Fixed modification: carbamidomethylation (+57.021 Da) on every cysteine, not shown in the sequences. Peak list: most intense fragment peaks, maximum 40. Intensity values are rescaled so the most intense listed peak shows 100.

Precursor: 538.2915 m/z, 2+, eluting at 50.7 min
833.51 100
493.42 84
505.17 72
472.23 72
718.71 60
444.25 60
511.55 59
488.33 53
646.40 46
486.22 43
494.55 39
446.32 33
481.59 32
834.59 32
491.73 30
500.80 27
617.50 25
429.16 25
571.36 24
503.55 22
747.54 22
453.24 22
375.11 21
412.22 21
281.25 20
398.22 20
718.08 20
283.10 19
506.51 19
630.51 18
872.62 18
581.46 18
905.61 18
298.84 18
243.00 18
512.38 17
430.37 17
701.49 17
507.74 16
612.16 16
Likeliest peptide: NKDTEISIR (firm, 99%)
Modified residues: none
Molecular formula: C44H78N14O17
Monoisotopic mass: 1074.5669 Da
Error: +1.4 ppm
Intensity explained: 29%
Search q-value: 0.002
Neutral mass: 1074.568 Da
Residues the ladder does not order: S7-R9
Matched peaks:
243.00  b2
375.11  y3
481.59  y8++
488.33  y4
571.36  b5-NH3
617.50  y5
701.49  b6
718.71  y6
833.51  y7
834.59  y7 isotope

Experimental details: This one is from Bos taurus. Conditions of this sample: material: brain cortex; health: healthy; treatment: adult (7-12 years). Digestion enzyme: trypsin. The peptide ions were fragmented by CID; the mass spectrometer was LTQ Orbitrap. Expect fragment mass errors of up to 0.5 m/z.